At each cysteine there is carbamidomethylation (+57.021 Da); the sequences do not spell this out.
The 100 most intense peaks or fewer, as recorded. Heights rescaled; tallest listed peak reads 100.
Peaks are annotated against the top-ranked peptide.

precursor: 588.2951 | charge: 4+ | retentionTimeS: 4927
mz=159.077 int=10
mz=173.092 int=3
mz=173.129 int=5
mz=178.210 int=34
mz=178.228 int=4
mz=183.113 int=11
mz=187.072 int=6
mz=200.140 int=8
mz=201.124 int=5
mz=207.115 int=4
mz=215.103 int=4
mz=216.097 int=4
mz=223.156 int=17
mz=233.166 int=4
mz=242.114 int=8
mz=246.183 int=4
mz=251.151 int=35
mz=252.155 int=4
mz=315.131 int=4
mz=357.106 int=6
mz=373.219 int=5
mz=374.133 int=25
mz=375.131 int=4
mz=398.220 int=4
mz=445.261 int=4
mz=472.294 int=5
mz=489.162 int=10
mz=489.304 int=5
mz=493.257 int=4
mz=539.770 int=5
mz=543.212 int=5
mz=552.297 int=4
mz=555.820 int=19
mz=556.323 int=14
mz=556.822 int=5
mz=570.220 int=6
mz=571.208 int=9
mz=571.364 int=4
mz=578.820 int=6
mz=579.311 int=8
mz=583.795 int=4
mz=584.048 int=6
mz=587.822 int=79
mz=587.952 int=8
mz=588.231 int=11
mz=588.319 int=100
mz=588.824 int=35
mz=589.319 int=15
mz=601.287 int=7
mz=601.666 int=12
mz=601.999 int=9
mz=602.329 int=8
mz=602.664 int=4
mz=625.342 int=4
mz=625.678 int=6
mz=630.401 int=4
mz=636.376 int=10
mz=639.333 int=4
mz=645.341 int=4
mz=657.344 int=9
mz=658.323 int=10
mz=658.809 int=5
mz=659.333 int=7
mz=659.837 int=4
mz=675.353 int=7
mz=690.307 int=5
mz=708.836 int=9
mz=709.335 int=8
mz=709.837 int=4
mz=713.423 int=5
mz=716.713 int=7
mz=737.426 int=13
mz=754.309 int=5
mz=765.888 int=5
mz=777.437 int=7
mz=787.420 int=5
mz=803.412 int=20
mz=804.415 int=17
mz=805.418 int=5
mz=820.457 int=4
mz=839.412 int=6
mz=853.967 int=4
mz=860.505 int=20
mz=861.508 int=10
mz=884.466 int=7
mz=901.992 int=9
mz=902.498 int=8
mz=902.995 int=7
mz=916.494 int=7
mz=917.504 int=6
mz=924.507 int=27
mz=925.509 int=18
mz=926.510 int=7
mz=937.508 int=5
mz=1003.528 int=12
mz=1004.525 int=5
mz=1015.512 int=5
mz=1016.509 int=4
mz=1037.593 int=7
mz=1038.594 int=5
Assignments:
mz,ion
200.140,a2
246.183,y2
489.304,y4
583.795,precursor-H2O++++
584.048,precursor-NH3++++
601.287,y10++
636.376,y5
657.344,b6-NH3
708.836,y12++
709.335,y12++ iso1
709.837,y12++ iso2
737.426,y6
803.412,b7-H2O
804.415,b7-H2O iso1
805.418,b7-H2O iso2
820.457,y7-CH4SO
884.466,y7
916.494,b8-H2O
917.504,b8-H2O iso1
1015.512,y8
1016.509,y8 iso1
First choice: QVGNKFFLTNGEMM(ox)TFDKVK (probable); QVGNKFFLTNGEM(ox)MTFDKVK (unlikely)
Formula: C105H164N26O31S2 | Theoretical neutral mass: 2349.1497 Da | Precursor mass error: +0.7 ppm | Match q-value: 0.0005

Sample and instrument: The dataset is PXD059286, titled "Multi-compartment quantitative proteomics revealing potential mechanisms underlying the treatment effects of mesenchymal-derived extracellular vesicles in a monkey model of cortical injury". Sample from Macaca mulatta. Sample conditions: material: depleted plasma; health: cortical injury of primary motor cortex; time: 14 days after injury (before second infusion). Proteins were cut into peptides with trypsin. Precursors were fragmented using HCD; instrument: Orbitrap Fusion Lumos.